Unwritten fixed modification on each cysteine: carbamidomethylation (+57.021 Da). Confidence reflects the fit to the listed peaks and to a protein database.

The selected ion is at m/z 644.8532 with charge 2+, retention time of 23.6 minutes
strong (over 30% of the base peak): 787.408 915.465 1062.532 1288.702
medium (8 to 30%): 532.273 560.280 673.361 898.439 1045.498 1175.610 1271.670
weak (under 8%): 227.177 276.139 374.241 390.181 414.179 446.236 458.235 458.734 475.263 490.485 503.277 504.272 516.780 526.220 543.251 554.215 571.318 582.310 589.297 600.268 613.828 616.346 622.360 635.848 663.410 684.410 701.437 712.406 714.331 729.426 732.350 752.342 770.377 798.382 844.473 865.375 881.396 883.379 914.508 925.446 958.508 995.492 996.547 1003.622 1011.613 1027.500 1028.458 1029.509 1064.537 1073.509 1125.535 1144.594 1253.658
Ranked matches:
1. LLFQNINNNAK [high, 99%]
Modifications: none | Monoisotopic mass: 1287.6935 Da | Explained intensity: 78% | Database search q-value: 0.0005 | Residues the ladder does not order: N8-K11
Peak labels: 227.177 (b2) | 374.241 (b3) | 446.236 (y4) | 458.235 (y8^2+) | 543.251 (y5-NH3) | 560.280 (y5) | 616.346 (b5) | 635.848 (prec-H2O^2+) | 673.361 (y6) | 701.437 (a6) | 712.406 (b6-NH3) | 729.426 (b6) | 770.377 (y7-NH3) | 787.408 (y7) | 898.439 (y8-NH3) | 915.465 (y8) | 1045.498 (y9-NH3) | 1062.532 (y9) | 1175.610 (y10) | 1288.702 (prec)

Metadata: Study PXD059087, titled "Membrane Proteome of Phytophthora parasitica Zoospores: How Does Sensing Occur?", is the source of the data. The sample analysed here came from Phytophthora nicotianae. Sample details: material: zoospore cell body membrane fraction; time: zoospore stage; medium: V8 liquid medium, then 2% water agar for 7 days, zoospores released in water; extract: membrane-enriched (Mem-PER), SDS-PAGE gel band in-gel tryptic digest. Proteins were digested with trypsin. The spectra were recorded on timsTOF Pro.